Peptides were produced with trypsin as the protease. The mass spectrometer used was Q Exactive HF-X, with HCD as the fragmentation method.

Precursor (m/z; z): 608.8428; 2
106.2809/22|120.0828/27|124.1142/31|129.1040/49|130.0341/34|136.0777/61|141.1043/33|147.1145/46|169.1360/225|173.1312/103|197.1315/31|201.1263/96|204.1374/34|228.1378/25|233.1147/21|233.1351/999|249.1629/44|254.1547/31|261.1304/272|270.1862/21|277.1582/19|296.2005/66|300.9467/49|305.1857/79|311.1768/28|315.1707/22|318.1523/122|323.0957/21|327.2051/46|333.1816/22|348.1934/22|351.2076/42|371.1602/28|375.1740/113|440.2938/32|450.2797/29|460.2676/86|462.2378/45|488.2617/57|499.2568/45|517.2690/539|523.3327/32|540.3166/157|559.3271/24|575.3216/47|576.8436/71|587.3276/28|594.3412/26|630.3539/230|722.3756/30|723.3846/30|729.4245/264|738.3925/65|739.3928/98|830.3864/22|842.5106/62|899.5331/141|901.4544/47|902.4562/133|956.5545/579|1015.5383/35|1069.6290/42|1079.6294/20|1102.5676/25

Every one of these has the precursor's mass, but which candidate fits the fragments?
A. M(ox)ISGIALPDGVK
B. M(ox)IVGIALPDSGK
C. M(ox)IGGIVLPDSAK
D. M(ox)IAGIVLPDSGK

Answer: C

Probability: 99%
Identified fragments:
129.1040  y1-H2O
147.1145  y1
197.1315  b2-CH4SO
201.1263  y2-NH3
228.1378  internal-IGG
233.1351  a2
254.1547  b3-CH4SO
261.1304  b2
270.1862  internal-GIV
305.1857  y3
311.1768  b4-CH4SO
318.1523  b3
327.2051  internal-GGIV
371.1602  internal-PDSA
375.1740  b4
460.2676  a5
488.2617  b5
499.2568  y5-H2O
517.2690  y5
523.3327  b6-CH4SO
576.8436  p-CH4SO 2+
587.3276  b6
630.3539  y6
729.4245  y7
842.5106  y8
899.5331  y9
956.5545  y10